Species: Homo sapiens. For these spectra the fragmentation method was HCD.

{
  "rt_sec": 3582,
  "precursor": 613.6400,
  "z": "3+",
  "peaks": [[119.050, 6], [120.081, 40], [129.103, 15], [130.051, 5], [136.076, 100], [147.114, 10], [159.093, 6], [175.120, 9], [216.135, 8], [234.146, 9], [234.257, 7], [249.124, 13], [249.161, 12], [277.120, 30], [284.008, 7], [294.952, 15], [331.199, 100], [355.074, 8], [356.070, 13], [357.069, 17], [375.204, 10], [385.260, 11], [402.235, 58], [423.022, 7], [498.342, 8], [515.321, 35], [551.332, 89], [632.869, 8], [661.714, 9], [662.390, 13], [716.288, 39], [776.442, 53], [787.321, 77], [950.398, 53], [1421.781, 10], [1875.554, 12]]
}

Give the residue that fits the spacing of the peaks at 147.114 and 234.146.
Taking the difference yields 87.032, in agreement with serine (S), residue mass 87.032.

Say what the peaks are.
147.11 = y1, 234.15 = y2, 331.20 = y3, 402.24 = y4, 515.32 = y5, 662.39 = y6, 776.44 = y7, 716.29 = b6, 787.32 = b7, 950.40 = b8, 129.10 = y1-H2O, 216.14 = y2-H2O, 249.16 = y5-H2O²⁺, 375.20 = internal-LNF, 120.08 = imm. F, 136.08 = imm. Y

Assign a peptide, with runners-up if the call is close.
DRGEEEAYLNFIAPSK (very high)

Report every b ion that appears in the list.
b6, b7 and b8.

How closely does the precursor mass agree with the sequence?
We calculate m/z 613.6355, so the error is +7.3 ppm.

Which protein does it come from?
Engulfment and cell motility protein 3 (ELMO3, Q96BJ8), residues 633 to 648.

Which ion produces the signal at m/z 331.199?
That peak, m/z 331.199, is y3: the last 3 residues (PSK), charge 1+.